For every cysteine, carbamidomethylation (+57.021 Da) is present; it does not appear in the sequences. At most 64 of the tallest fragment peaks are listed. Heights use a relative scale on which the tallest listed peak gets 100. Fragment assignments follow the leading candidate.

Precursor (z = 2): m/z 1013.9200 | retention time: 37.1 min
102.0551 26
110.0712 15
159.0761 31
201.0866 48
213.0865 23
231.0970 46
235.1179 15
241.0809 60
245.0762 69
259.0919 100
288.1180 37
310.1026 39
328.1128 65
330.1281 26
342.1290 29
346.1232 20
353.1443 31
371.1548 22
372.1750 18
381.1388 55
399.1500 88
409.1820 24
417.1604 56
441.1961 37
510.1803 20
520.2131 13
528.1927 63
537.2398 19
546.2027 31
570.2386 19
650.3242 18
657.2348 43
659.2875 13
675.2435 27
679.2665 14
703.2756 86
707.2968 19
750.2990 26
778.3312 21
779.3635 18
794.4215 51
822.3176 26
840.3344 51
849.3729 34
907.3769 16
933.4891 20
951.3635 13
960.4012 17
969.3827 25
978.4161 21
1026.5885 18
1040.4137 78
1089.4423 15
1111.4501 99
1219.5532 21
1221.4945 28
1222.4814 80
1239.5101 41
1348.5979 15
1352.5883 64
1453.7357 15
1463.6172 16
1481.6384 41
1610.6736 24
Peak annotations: a1 = 102.0551; imm. H = 110.0712; SA internal = 159.0761; AE internal = 201.0866; PD internal = 213.0865; a2 = 231.0970; HP internal = 235.1179; b2-H2O = 241.0809; y2-H2O = 245.0762; b2 = 259.0919; ESA internal = 288.1180; b3-H2O = 328.1128; AEE internal = 330.1281; PDE internal = 342.1290; b3 = 346.1232; EEL internal = 372.1750; b4-H2O = 399.1500; AAEH internal = 409.1820; b4 = 417.1604; PDEV internal = 441.1961; b5-H2O = 528.1927; b5 = 546.2027; PDEVE internal = 570.2386; b6-H2O = 657.2348; b6 = 675.2435; y6 = 703.2756; y7-H2O = 822.3176; y7 = 840.3344; y8-H2O = 951.3635; y8 = 969.3827; y9 = 1040.4137; y10 = 1111.4501; y11-H2O = 1221.4945; y11-NH3 = 1222.4814; y11 = 1239.5101; y12 = 1352.5883; y13-H2O = 1463.6172; y13 = 1481.6384; y14 = 1610.6736
Possible peptides: {"EESAEELQAAEHPDEVED": "99%"}
Mods: none
Molecular formula: C82H123N21O39
Error: -1.6 ppm
Share of listed intensity explained: 75%
Bond coverage: 11 of 17
Protein: Small acidic protein (SMAP, O00193)
Taxon: Homo sapiens
Precursor neutral mass: 2025.825 Da
Order not fixed by the main ion series: P13-D18

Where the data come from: The sample was sourced from Homo sapiens. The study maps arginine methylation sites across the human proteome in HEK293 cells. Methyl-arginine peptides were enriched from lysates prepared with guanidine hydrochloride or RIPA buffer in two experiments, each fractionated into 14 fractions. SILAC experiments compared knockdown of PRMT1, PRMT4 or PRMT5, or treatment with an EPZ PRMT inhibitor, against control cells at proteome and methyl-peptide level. Recorded for this sample: strain: HEK293; material: cells; extract: total proteome; method: SILAC labelling; fraction: 04. Spectra were acquired by HCD fragmentation.